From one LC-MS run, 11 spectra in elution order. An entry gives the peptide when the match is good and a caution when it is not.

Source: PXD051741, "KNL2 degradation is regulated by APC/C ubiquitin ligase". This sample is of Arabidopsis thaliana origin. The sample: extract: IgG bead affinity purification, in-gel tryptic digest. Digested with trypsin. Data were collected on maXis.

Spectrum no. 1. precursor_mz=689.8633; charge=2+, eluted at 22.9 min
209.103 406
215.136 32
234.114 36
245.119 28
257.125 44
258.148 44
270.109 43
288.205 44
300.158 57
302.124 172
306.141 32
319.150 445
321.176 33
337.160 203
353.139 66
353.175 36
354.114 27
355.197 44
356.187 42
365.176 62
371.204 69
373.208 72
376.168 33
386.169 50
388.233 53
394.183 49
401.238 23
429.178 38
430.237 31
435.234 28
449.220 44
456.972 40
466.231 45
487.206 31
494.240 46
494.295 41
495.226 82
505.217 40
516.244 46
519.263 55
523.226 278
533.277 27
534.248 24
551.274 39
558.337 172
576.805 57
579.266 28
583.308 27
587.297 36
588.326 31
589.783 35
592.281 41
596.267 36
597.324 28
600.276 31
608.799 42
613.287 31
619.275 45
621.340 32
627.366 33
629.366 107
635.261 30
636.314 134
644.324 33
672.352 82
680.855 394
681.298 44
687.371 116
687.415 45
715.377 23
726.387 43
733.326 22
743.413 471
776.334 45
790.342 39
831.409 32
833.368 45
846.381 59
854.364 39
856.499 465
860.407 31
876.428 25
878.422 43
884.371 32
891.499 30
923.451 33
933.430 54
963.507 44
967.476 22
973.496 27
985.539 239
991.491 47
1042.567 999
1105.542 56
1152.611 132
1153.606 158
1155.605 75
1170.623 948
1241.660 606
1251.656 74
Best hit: HAQGEINAGINVR - 99%
Modified residues: none
Monoisotopic mass: 1377.7113 Da
Mass error: +0.5 ppm
Backbone bonds with an ion: 11 of 12
Annotation: 209.10 b2, 257.13 internal AQG, 300.16 internal GEI, 319.15 b3-H2O, 337.16 b3, 371.20 y3-NH3, 376.17 b4-H2O, 386.17 internal AQGE, 388.23 y3, 394.18 b4, 505.22 b5-H2O, 523.23 b5, 558.34 y5, 576.81 y11-H2O²⁺, 619.28 b6-NH3, 621.34 y12²⁺, 629.37 y6, 636.31 b6, 680.86 precursor-H2O²⁺, 726.39 y7-NH3, 733.33 b7-NH3, 743.41 y7, 856.50 y8, 860.41 b9-H2O, 878.42 b9, 963.51 a10, 973.50 b10-H2O, 985.54 y9, 991.49 b10, 1042.57 y10, 1105.54 b11, 1152.61 y11-H2O, 1153.61 y11-NH3, 1170.62 y11, 1241.66 y12

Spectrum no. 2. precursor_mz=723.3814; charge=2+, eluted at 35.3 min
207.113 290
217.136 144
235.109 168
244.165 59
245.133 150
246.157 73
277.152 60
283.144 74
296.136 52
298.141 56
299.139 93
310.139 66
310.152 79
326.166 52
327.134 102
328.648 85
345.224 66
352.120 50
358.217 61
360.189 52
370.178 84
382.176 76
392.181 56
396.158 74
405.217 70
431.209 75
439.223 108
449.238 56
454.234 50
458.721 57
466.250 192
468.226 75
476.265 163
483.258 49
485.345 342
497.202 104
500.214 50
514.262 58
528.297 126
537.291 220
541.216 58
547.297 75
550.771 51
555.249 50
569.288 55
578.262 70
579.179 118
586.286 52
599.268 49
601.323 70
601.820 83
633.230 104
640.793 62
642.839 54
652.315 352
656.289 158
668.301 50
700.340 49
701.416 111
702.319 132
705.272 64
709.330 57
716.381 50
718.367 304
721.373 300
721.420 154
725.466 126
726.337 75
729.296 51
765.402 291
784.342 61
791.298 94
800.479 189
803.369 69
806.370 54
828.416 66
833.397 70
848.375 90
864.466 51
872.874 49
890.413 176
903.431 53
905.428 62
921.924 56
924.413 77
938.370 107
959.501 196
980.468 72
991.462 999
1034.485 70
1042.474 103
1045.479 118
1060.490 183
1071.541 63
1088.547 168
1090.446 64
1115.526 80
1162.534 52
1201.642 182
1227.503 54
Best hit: IMLEEETDPLKK - 90%
Modified residues: none
Monoisotopic mass: 1444.7483 Da
Mass error: -0.1 ppm
Backbone bonds with an ion: 5 of 11
Annotation: 217.14 a2, 245.13 b2, 358.22 b3, 485.35 y4, 601.32 y10²⁺, 601.82 y10²⁺ isotope, 701.42 y6, 959.50 y8, 1071.54 y9-NH3, 1088.55 y9, 1201.64 y10

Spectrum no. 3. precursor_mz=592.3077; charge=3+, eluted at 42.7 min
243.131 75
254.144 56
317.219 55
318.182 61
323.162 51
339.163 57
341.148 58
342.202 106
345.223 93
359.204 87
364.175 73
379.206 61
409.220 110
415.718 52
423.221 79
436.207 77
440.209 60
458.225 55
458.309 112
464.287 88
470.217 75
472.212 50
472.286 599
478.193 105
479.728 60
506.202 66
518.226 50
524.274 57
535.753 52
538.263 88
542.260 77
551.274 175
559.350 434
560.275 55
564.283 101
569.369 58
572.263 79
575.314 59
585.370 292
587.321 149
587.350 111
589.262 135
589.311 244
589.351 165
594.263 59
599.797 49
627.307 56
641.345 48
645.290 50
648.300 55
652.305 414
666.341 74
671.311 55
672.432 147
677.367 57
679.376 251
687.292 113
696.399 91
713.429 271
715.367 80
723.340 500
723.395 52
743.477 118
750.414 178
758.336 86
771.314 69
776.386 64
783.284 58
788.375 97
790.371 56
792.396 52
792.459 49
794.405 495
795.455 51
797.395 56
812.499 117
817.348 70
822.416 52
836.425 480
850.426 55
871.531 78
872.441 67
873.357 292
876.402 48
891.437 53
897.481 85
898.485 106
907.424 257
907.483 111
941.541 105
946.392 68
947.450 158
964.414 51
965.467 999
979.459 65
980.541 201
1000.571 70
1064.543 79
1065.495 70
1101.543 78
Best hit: NLNNSQYEVQIISPR - 90%
Modified residues: none
Monoisotopic mass: 1773.9010 Da
Mass error: +0.2 ppm
Backbone bonds with an ion: 7 of 14
Annotation: 359.20 y3, 472.29 y4, 585.37 y5, 671.31 b6, 696.40 y6-NH3, 713.43 y6, 812.50 y7, 817.35 b7-NH3, 822.42 y14-NH3²⁺, 941.54 y8, 946.39 b8-NH3

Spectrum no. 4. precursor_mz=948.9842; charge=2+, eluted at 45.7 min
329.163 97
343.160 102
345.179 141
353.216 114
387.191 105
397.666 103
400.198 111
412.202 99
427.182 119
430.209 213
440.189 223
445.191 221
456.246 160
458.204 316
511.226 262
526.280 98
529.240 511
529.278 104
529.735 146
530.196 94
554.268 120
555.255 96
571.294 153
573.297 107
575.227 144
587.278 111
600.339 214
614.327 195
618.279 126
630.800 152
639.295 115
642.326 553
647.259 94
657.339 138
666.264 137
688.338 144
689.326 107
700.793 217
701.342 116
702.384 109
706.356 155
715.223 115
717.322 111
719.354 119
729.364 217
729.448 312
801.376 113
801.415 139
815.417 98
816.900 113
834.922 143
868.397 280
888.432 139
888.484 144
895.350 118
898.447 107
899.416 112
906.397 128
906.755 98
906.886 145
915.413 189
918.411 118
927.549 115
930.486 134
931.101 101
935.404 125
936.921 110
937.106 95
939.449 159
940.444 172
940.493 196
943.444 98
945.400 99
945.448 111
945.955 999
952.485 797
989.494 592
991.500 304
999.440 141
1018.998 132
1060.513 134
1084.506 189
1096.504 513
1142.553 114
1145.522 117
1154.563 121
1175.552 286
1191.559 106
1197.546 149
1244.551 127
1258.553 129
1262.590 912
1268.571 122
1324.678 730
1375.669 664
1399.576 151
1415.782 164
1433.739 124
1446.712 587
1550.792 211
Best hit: IDSEKPVMVSESLFSTK - 90%
Modified residues: none
Monoisotopic mass: 1895.9550 Da
Mass error: -0.6 ppm
Backbone bonds with an ion: 5 of 16
Annotation: 427.18 b4-H2O, 445.19 b4, 573.30 b5, 614.33 y11²⁺, 816.90 b15-NH3²⁺, 834.92 y15²⁺, 898.45 y8, 1324.68 y12

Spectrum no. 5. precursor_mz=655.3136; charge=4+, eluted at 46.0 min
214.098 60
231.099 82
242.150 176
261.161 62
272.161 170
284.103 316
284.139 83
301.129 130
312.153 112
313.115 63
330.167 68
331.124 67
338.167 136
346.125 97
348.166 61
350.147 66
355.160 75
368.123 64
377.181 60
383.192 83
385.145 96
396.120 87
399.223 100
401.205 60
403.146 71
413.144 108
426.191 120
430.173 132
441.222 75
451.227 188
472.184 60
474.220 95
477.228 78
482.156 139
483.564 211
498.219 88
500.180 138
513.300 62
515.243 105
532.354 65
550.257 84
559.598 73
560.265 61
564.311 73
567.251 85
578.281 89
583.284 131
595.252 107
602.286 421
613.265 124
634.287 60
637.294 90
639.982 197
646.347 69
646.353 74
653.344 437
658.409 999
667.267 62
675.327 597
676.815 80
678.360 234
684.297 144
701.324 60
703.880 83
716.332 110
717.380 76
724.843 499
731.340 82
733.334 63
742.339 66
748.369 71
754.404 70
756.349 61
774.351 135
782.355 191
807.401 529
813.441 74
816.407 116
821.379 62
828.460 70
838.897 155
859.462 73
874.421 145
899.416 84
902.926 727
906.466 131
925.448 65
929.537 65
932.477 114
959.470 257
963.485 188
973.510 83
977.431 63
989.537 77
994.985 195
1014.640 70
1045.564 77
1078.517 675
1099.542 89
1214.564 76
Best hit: WNESLALGAIDPHDSLSHPTGASDK - 90%
Modified residues: none
Monoisotopic mass: 2617.2409 Da
Mass error: -5.9 ppm
Backbone bonds with an ion: 15 of 24
Annotation: 242.15 internal ALG, 272.16 internal SLA, 284.10 b2-NH3, 301.13 b2, 312.15 internal ESL-H2O, 313.12 internal NES-H2O, 330.17 internal ESL, 331.12 internal NES, 338.17 y7²⁺, 350.15 internal DPH, 401.21 internal ESLA, 413.14 b3-NH3, 430.17 b3, 477.23 y5, 483.56 y14³⁺, 500.18 b4-NH3, 559.60 y16³⁺, 560.27 y6-H2O, 578.28 y6, 583.28 y17³⁺, 602.29 y18³⁺, 613.27 b5-NH3, 637.29 internal PHDSLS, 639.98 y19³⁺, 675.33 y7, 684.30 b6-NH3, 701.32 b6, 716.33 y14-NH3²⁺, 724.84 y14²⁺, 782.36 y15²⁺, 838.90 y16²⁺, 874.42 y17²⁺, 899.42 y9, 902.93 y18²⁺, 925.45 b9-NH3, 959.47 y19²⁺, 994.99 y20²⁺, 1099.54 y11, 1214.56 y12
Apparently also in the isolation window: TEDGVENLFER [z=2] - 231.10 b2, 346.13 b3, 403.15 b4, 451.23 y3, 564.31 y4, 678.36 y5, 807.40 y6, 906.47 y7, 963.49 y8, 1078.52 y9

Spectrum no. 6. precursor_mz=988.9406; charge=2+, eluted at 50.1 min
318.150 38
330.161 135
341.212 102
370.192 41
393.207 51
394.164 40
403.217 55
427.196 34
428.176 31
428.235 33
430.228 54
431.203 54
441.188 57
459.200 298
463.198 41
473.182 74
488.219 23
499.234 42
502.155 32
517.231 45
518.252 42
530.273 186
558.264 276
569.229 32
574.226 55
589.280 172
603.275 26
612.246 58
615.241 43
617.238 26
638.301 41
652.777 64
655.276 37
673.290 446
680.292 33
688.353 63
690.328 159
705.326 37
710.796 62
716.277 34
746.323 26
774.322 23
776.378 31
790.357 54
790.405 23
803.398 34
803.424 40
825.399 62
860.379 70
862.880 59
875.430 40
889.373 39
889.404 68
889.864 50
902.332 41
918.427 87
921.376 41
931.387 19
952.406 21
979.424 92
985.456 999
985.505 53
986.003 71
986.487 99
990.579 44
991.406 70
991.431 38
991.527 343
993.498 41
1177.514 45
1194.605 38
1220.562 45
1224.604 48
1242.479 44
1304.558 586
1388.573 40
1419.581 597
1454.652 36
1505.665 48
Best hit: SLEEVDPC[+57.0215]EDLTADDIR - 99%
Modified residues: carbamidomethylation on C8
Monoisotopic mass: 1975.8681 Da
Mass error: -0.7 ppm
Backbone bonds with an ion: 10 of 16
Annotation: 330.16 b3, 403.22 y3, 441.19 b4-H2O, 459.20 b4, 473.18 internal EEVD, 502.16 internal DPC[+57.0215]E, 518.25 y4, 530.27 a5, 558.26 b5, 589.28 y5, 652.78 y11²⁺, 655.28 b6-H2O, 673.29 b6, 690.33 y6, 716.28 internal PC[+57.0215]EDLT, 803.42 y7, 918.43 y8, 1304.56 y11, 1388.57 b12, 1419.58 y12

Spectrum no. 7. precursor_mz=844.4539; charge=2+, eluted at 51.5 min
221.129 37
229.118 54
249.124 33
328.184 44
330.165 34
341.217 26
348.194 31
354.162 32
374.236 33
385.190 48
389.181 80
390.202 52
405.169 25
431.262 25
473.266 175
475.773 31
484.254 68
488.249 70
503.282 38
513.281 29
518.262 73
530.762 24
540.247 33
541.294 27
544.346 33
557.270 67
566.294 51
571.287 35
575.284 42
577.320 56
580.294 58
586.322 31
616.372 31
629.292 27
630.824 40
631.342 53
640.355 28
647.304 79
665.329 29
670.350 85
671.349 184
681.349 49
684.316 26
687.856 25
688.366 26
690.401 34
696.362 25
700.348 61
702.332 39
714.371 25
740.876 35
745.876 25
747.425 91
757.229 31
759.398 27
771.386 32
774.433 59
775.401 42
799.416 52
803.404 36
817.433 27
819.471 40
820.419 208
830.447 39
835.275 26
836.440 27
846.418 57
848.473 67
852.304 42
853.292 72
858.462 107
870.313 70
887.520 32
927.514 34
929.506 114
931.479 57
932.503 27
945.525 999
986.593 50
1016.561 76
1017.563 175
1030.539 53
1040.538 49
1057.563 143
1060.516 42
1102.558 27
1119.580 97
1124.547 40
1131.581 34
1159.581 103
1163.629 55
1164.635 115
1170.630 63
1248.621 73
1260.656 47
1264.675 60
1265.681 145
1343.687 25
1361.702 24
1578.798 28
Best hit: LFEQIQANQLENLK - 90%
Modified residues: none
Monoisotopic mass: 1686.8941 Da
Mass error: -0.5 ppm
Backbone bonds with an ion: 9 of 13
Annotation: 374.24 y3, 390.20 b3, 503.28 y4, 518.26 b4, 577.32 y10-NH3²⁺, 616.37 y5, 631.34 b5, 714.37 y12²⁺, 759.40 b6, 830.45 b7, 858.46 y7, 929.51 y8, 1040.54 y9-NH3, 1057.56 y9, 1170.63 y10
Apparently also in the isolation window: ELESSGVVISQDLALK [z=2] - 702.33 b7, 774.43 y7, 887.52 y8, 986.59 y9

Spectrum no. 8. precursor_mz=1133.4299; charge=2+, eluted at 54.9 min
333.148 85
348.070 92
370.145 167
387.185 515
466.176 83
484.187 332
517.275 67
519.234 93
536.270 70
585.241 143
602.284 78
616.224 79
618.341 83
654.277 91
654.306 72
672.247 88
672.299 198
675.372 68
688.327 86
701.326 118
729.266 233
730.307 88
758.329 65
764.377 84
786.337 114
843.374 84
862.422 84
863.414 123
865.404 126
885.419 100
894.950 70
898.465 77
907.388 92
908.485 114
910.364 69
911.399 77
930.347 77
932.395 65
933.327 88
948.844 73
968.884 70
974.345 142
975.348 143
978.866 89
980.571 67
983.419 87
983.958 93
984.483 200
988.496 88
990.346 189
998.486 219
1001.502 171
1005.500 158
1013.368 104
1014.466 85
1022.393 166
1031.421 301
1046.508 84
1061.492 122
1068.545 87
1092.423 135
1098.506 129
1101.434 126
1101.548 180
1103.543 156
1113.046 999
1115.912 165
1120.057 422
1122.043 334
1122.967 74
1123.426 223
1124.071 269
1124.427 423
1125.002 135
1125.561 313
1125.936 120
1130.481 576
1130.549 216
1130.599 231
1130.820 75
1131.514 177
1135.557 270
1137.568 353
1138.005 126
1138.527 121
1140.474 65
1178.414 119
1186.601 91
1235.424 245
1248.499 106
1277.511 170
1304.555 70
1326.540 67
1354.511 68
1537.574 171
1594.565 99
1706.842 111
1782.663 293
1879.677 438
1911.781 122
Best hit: EVASPGMGGGGMGGMGGM[+15.9949]GGMGGM[+15.9949]GF - 75% / EVASPGMGGGGMGGM[+15.9949]GGMGGMGGM[+15.9949]GF - 10%
Annotation (first sequence): 370.15 y3, 387.19 b4, 484.19 y5, 672.25 y7, 672.30 b7, 729.27 y8, 786.34 b9, 843.37 b10, 933.33 y10, 990.35 y11, 1031.42 b12, 1101.43 precursor-CH4SO²⁺, 1124.43 precursor-H2O²⁺, 1178.41 y13, 1235.42 y14, 1537.57 b18, 1594.57 y19, 1782.66 b21, 1879.68 y22

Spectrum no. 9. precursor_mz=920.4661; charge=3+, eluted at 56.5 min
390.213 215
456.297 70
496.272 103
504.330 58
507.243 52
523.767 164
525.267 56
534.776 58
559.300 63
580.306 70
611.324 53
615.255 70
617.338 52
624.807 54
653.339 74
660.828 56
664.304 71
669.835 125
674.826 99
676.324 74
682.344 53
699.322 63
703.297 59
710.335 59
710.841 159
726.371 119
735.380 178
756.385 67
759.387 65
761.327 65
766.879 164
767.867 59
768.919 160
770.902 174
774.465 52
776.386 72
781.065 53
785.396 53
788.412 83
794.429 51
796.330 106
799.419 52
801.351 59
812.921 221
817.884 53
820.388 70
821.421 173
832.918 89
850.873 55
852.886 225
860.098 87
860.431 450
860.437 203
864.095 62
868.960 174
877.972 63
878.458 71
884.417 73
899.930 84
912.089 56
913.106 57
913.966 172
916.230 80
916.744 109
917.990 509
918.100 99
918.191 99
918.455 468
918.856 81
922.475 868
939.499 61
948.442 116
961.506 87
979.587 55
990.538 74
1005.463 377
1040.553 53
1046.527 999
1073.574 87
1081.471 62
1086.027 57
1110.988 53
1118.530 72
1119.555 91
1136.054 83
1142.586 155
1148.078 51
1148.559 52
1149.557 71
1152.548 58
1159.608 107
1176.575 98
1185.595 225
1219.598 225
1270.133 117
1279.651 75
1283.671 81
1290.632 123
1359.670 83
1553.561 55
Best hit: RPIDEIAGTSQSTLATIGDSEQVWGK - 85%
Modified residues: none
Monoisotopic mass: 2758.3774 Da
Mass error: -0.3 ppm
Backbone bonds with an ion: 10 of 25
Annotation: 390.21 y3, 611.32 b5, 617.34 y5, 669.84 b13-H2O²⁺, 726.37 b14-H2O²⁺, 735.38 b14²⁺, 770.90 b15²⁺, 812.92 b16-NH3²⁺, 821.42 b16²⁺, 860.43 y16²⁺, 868.96 b17-H2O²⁺, 877.97 b17²⁺, 948.44 y8, 1005.46 y9, 1040.55 b10, 1118.53 y10, 1136.05 b22²⁺, 1176.58 b23-H2O²⁺, 1185.60 b23²⁺, 1219.60 y11, 1270.13 b24-NH3²⁺, 1290.63 y12

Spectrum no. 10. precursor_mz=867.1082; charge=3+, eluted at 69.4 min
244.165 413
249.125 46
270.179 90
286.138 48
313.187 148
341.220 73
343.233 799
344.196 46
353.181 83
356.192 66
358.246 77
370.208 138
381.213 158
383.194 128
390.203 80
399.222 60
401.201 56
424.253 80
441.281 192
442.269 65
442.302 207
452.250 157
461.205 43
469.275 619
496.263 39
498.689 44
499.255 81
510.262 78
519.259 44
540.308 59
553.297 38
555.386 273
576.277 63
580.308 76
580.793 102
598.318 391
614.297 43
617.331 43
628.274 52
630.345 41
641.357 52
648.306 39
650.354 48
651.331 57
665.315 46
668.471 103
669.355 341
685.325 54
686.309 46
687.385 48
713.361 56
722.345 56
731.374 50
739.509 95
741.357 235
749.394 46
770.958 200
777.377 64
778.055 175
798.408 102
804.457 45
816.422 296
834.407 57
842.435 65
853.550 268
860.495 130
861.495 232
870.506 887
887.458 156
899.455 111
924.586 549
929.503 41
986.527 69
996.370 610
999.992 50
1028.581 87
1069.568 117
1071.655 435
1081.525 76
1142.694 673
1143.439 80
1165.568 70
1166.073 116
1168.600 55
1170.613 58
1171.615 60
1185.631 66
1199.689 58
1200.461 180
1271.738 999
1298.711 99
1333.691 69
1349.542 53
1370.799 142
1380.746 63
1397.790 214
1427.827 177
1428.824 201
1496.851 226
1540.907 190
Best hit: LGVPAYEWWSEALHGVAYAGPGIR - 90%
Modified residues: none
Monoisotopic mass: 2598.3019 Da
Mass error: +0.3 ppm
Backbone bonds with an ion: 8 of 23
Annotation: 270.18 b3, 442.27 y4, 452.25 y9²⁺, 641.36 y13²⁺, 749.39 y15²⁺, 777.38 y21³⁺, 842.44 y16²⁺, 999.99 y18²⁺, 1081.53 y19²⁺, 1165.57 y21²⁺, 1166.07 y21²⁺ isotope
Apparently also in the isolation window: EASIYTGITIAEYFR [z=2] - 401.20 b4, 665.32 b6, 685.33 y5, 798.41 y6, 899.46 y7, 1069.57 y9, 1170.61 y10

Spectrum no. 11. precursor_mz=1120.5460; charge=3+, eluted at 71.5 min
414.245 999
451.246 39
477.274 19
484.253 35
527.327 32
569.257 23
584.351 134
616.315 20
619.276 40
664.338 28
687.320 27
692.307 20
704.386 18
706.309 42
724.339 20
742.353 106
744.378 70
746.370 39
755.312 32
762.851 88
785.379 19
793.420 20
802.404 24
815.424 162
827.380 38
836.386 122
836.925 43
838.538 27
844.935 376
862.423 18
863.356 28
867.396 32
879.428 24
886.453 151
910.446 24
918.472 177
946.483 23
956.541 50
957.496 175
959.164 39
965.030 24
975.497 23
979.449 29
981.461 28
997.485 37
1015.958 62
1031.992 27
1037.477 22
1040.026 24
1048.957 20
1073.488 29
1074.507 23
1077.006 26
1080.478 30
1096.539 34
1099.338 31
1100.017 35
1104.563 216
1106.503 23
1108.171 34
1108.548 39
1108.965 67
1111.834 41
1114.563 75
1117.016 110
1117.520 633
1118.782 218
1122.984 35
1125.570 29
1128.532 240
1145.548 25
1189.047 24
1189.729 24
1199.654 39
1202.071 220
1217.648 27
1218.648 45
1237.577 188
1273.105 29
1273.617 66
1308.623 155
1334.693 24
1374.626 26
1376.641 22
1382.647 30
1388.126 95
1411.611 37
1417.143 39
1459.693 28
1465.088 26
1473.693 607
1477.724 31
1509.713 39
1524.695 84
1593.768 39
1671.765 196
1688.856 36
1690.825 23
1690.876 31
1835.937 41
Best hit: AHTFLGDPAQEDEIFPNM[+15.9949]LLFAAAC[+57.0215]GIPAAR - 90%
Modified residues: oxidation on M18 and carbamidomethylation on C25
Monoisotopic mass: 3358.6115 Da
Mass error: +1.4 ppm
Backbone bonds with an ion: 14 of 30
Annotation: 414.25 y4, 527.33 y5, 584.35 y6, 706.31 b13²⁺, 724.34 b7-H2O, 742.35 b7, 744.38 y7, 762.85 b14²⁺, 815.42 y8, 827.38 b15-H2O²⁺, 836.39 b15²⁺, 844.94 y16²⁺, 886.45 y9, 910.45 b9, 918.47 y17²⁺, 957.50 y10, 1104.56 y11, 1128.53 b20²⁺, 1202.07 b21²⁺, 1217.65 y12, 1237.58 b22²⁺, 1273.11 b23²⁺, 1273.62 b23²⁺ isotope, 1308.62 b24²⁺, 1411.61 b13, 1417.14 b26²⁺, 1473.69 b27²⁺, 1524.70 b14, 1671.77 b15, 1688.86 y16, 1835.94 y17